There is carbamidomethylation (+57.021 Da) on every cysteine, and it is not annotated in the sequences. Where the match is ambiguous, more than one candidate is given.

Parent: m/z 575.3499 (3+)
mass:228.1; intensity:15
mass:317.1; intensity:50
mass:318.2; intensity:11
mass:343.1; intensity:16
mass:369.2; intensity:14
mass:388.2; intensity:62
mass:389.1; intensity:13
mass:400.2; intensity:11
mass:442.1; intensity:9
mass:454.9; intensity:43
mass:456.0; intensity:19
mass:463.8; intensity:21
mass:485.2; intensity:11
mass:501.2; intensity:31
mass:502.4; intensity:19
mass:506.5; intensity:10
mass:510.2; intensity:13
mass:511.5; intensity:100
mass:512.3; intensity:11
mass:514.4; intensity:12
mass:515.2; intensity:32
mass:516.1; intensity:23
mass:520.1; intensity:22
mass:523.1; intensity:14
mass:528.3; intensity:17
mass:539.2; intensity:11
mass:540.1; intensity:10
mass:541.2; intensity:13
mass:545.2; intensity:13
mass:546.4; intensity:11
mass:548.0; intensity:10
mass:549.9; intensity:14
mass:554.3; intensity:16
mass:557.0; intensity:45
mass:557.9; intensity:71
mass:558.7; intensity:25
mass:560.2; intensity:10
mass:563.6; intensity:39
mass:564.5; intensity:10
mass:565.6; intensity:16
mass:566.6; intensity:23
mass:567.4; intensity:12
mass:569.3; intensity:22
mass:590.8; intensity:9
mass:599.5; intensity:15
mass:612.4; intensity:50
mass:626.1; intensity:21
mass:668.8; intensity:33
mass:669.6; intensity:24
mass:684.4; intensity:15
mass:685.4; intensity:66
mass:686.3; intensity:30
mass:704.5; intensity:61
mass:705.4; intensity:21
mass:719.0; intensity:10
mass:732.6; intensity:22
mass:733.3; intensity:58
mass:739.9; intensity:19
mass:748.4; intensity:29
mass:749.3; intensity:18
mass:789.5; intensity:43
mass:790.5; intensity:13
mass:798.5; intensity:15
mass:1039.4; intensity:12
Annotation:
- 317.1: y3
- 388.2: y4
- 501.2: y5
- 685.4: y7
- 798.5: y8
- 549.9: y11(2+)
- 599.5: y12(2+)
- 684.4: y14(2+)
- 228.1: b2
- 463.8: b9(2+)
- 1039.4: b10
- 612.4: b12(2+)
- 668.8: b13(2+)
- 704.5: b14(2+)
- 733.3: b15(2+)
- 789.5: b16(2+)
- 554.3: y6-H2O
- 510.2: b5-NH3
- 454.9: b9-H2O(2+)
- 511.5: b10-H2O(2+)
- 389.1: y4 13C
- 686.3: y7 13C
Candidate sequences:
- LNEGLVQATLLALAGLK | 95%
Mods: none
Backbone bonds with an ion: 11 of 16
Stretches of unproven order: L1-N2, G4-L5, Q7-T9, L11-A12

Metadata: The proteins underwent trypsin digestion. Acquired with CID fragmentation. Fragment masses are of low resolution, good to about 0.5 m/z.